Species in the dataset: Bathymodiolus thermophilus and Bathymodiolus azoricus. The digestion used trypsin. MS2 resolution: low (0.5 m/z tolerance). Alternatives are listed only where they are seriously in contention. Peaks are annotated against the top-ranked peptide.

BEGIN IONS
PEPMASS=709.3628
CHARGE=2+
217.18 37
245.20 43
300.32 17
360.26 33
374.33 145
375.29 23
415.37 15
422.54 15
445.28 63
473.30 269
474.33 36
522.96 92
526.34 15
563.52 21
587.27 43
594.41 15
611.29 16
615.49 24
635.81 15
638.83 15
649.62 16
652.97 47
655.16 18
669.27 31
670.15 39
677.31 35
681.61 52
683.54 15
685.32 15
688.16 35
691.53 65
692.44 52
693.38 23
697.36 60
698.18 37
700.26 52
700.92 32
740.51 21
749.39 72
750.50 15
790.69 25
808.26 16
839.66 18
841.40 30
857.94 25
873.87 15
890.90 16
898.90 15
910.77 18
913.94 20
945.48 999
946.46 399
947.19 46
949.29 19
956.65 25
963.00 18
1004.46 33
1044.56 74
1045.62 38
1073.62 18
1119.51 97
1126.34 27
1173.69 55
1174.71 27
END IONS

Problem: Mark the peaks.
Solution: {"749.39": "y7", "945.48": "y9", "1044.56": "y10", "522.96": "y10²⁺", "1173.69": "y11", "652.97": "y12²⁺", "245.20": "b2", "374.33": "b3", "473.30": "b4", "669.27": "b6", "217.18": "a2", "445.28": "a4", "750.50": "y7 M+1", "946.46": "y9 M+1", "1174.71": "y11 M+1"}

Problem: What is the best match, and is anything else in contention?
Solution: LMEVPVGEAM(+15.99)LGR (confidence 99%)

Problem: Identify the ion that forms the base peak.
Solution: The ion observed at m/z 945.48 is y9. It represents the last 9 residues (PVGEAMLGR), charge 1+.

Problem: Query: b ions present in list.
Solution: b2, b3, b4 and b6.